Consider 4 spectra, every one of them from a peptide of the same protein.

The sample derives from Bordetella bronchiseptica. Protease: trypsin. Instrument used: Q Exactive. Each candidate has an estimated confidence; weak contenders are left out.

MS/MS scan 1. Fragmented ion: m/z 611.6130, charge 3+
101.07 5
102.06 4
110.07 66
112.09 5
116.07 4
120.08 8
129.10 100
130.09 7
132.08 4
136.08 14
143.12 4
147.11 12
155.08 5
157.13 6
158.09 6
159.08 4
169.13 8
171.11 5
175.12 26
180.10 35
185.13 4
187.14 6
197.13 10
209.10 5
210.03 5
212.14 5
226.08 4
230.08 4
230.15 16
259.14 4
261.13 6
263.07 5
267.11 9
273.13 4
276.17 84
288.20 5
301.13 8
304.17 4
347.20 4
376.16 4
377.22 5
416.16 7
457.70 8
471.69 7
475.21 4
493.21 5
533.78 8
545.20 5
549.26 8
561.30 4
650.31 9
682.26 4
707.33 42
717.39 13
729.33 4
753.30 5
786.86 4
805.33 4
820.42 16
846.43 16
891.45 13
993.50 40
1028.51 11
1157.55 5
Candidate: IM(ox)DYHEHAIGTGTDTR - 0.99
Fragment ions: 276.17: y2+, 110.07: H immonium, 707.33: y7+, 175.12: y1+, 820.42: y8+, 136.08: Y immonium, 891.45: y9+, 1028.51: y10+, 197.13: b2-CH4SO+, 650.31: y6+, 267.11: internal-HE, 549.26: y5+, 301.13: internal-YH, 471.69: b7++, 416.16: internal-DYH, 157.13: internal-AI-CO, 261.13: b2+, 158.09: y1-NH3+, 545.20: internal-DYHE, 1157.55: y11+, 209.10: internal-HA, 112.09: R-NH3 immonium, 263.07: internal-M(ox)D, 171.11: internal-IG, 273.13: internal-YH-CO, 786.86: y14++, 159.08: internal-GT, 259.14: y2-NH3+, 143.12: internal-IG-CO, 475.21: y4-NH3+, 185.13: internal-AI, 376.16: b3+, 102.06: E immonium
Probable co-eluting peptide: TKFETEQALR (2+), giving 230.15: b2+, 288.20: y2+, 377.22: b3+, 717.39: y6+, 846.43: y7+, 993.50: y8+

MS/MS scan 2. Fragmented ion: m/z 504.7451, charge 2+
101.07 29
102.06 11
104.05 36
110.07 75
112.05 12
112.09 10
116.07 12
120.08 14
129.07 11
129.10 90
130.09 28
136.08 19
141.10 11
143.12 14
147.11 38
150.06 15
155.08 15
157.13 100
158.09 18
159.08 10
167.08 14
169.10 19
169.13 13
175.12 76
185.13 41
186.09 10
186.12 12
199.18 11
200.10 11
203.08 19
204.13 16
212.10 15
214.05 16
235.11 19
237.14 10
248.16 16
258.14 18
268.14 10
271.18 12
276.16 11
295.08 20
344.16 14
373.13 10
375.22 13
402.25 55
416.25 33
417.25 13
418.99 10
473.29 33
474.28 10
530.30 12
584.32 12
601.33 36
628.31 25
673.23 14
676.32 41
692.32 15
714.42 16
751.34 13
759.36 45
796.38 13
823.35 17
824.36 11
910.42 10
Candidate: M(ox)M(ox)LANPATK - 0.99
Fragment ions: 129.10: y1-H2O+, 147.11: y1+, 601.33: y6+, 104.05: M immonium, 416.25: y4+, 130.09: y1-NH3+, 295.08: b2+, 714.42: y7+, 248.16: y2+, 344.16: b3-CH4SO+, 530.30: y5+

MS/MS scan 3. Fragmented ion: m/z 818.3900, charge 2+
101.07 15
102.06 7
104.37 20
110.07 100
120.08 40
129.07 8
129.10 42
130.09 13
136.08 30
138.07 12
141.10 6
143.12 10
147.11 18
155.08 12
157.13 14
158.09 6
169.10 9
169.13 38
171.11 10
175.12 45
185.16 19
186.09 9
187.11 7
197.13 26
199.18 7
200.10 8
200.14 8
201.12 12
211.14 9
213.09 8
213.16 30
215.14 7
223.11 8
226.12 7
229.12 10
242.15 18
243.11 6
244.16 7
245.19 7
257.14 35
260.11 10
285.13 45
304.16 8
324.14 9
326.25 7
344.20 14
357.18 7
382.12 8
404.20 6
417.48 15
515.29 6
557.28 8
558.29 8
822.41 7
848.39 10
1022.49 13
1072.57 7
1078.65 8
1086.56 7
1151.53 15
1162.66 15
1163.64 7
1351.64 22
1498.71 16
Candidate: HFSIEAELSFNGER - 0.99
Fragment ions: 110.07: H immonium, 175.12: y1+, 285.13: b2+, 120.08: F immonium, 257.14: a2+, 1351.64: y12+, 1498.71: y13+, 1151.53: y10+, 1022.49: y9+, 304.16: y2+, 102.06: E immonium, 822.41: y7+, 158.09: y1-NH3+

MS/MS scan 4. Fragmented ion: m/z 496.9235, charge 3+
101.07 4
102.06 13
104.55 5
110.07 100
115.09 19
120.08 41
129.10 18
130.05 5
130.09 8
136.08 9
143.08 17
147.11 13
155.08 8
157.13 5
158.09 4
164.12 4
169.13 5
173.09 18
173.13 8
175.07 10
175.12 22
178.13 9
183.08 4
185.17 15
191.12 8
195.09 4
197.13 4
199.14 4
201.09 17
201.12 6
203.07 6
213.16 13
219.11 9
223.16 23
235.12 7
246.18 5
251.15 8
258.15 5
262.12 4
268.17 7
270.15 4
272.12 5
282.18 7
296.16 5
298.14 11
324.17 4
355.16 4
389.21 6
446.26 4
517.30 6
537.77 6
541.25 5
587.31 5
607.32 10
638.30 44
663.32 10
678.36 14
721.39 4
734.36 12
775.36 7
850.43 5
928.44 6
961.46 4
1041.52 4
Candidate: DSIVLSVHPHNDR - 0.99
Fragment ions: 110.07: H immonium, 638.30: y5+, 175.12: y1+, 678.36: y12-H2O++, 298.14: b3-H2O+, 175.07: a2+, 775.36: y6+, 203.07: b2+, 537.77: y9++, 541.25: y4+, 587.31: y10++, 262.12: y4-H2O++, 961.46: y8+, 158.09: y1-NH3+, 324.17: internal-SVH

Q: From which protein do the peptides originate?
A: 2-isopropylmalate synthase (leuA, A0ABR4RF75).

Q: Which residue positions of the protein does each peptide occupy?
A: MMLANPATK (1-9), DSIVLSVHPHNDR (240-252), HFSIEAELSFNGER (462-475), IMDYHEHAIGTGTDTR (499-514).

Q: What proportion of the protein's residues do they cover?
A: 52/568 residues (9%).